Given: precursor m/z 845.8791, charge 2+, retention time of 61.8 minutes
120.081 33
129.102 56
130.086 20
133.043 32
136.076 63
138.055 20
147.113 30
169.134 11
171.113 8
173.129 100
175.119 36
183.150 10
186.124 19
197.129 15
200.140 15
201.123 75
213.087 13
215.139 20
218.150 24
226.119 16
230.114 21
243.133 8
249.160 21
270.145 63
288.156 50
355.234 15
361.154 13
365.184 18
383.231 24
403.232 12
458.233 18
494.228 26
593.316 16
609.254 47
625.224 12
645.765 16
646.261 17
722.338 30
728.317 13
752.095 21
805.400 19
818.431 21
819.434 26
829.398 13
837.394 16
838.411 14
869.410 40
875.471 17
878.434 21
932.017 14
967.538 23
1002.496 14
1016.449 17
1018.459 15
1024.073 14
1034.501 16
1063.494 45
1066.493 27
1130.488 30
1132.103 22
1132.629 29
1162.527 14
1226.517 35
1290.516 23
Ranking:
* SLSLC[Carbamidomethyl]NM[Oxidation]FLDEM[Oxidation]AK (firm, 99%)
Elemental formula: C70H115N17O25S3
Monoisotopic mass: 1689.7412 Da
Precursor error: +1.4 ppm
Share of listed intensity explained: 54%
Order not shown by the fragments: S1-L2
Assignments: 120.08 (Imm-F), 129.10 (y1-18), 130.09 (y1-17), 133.04 (Imm-C(cam)), 147.11 (y1), 173.13 (a2), 200.14 (y2-18), 201.12 (b2), 218.15 (y2), 270.15 (b3-18), 288.16 (b3), 361.15 (int. SLC[Carbamidomethyl]), 365.18 (y3), 383.23 (b4-18), 494.23 (y4), 609.25 (y5), 645.77 (y10(2+)), 646.26 (y10(2+) M+1), 722.34 (y6), 869.41 (y7), 1016.45 (y8), 1066.49 (y9-64), 1130.49 (y9), 1226.52 (y10-64), 1290.52 (y10)

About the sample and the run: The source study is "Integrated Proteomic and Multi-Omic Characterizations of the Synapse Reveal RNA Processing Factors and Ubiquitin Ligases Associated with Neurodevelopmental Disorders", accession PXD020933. Species in the dataset: Homo sapiens and Mus musculus. The sample: strain: hiPSC-derived induced neurons; material: induced neurons; time: 3 weeks; extract: postsynaptic density fraction. Proteins were subjected to digestion with trypsin. Run on Q Exactive, fragmented with HCD.